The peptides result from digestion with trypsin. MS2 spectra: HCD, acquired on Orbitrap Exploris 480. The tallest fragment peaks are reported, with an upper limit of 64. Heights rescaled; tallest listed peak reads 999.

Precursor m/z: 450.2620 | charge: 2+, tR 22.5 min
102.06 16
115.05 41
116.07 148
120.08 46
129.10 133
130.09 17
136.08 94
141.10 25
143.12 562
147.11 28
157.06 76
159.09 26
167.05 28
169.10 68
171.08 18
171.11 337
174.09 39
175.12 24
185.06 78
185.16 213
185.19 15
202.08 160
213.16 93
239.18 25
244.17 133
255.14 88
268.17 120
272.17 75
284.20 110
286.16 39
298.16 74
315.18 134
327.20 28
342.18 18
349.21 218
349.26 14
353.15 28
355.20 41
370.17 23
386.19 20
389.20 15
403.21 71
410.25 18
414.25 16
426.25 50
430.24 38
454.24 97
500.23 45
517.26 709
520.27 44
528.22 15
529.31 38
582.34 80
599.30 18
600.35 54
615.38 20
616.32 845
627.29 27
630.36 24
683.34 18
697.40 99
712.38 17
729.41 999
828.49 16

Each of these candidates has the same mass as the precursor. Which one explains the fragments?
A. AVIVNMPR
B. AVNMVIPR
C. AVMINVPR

Best fit: A
Matched ions (b and y): 8 for A, 5 for B and 5 for C.

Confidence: 99%
Fragment ions: y6 at 729.41, y5 at 616.32, y4 at 517.26, a2 at 143.12, b2 at 171.11, int VI-CO at 185.16, b3 at 284.20, int VI at 213.16, y2-NH3 at 255.14, y2 at 272.17, y3 at 403.21, y4-NH3 at 500.23, int IVN at 327.20, y1 at 175.12, y3-NH3 at 386.19, y5-NH3 at 599.30, y6-NH3 at 712.38
Apparently also in the isolation window: SNPAVWKP [z=2] - y1 at 116.07, b2 at 202.08, y2 at 244.17, b4 at 370.17, y3 at 430.24, y4 at 529.31, y5 at 600.35, y6 at 697.40